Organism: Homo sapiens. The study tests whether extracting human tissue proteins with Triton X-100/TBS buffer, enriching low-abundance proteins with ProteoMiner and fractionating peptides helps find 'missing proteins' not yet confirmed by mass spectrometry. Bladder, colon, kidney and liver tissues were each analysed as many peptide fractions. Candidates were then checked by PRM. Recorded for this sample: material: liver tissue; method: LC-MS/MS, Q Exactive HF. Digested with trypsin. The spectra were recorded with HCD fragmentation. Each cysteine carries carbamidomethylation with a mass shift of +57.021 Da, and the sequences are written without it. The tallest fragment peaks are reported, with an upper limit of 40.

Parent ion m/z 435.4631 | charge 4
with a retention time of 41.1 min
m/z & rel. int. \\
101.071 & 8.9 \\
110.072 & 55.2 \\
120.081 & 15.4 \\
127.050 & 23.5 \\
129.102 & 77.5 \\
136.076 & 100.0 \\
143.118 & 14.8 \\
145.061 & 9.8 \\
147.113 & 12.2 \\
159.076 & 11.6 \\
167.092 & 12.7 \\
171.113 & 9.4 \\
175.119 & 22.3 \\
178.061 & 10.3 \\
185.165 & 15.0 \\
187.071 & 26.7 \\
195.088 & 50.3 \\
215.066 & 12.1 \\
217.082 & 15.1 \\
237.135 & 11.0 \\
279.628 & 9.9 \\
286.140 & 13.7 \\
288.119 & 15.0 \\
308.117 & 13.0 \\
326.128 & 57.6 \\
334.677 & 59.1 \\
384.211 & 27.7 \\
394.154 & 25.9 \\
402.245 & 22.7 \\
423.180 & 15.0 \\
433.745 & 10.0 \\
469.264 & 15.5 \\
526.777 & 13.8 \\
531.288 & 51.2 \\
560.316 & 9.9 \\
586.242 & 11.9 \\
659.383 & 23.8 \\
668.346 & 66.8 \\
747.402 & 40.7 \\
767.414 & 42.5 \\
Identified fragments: 175.12 is y1 +R | 402.25 is y3 +VQ | 531.29 is y4 +E | 668.35 is y5 +H | 334.68 is y5(2+) | 767.41 is y6 +V | 384.21 is y6(2+) | 433.75 is y7(2+) +V | 469.26 is y8(2+) +A | 526.78 is y9(2+) +D | 195.09 is b2 +GH | 326.13 is b3 +M | 423.18 is b4 +P | 586.24 is b5 +Y | 308.12 is b3-H2O | 167.09 is a2 | 143.12 is internal AV-CO | 159.08 is internal DA-CO | 171.11 is internal AV | 187.07 is internal DA | 217.08 is internal TD | 237.14 is internal VH | 286.14 is internal DAV | 288.12 is internal TDA | 101.07 is imm. Q | 110.07 is imm. H | 136.08 is imm. Y
Candidates:
- GHMPYTDAVVHEVQR - very high
Chemical formula: C75H115N23O23S
Calculated mass: 1737.8257 Da
Error: -1.4 ppm
Share of listed intensity explained: 73%
Backbone bonds with an ion: 12 of 14
Order not shown by the fragments: G1-H2, V13-Q14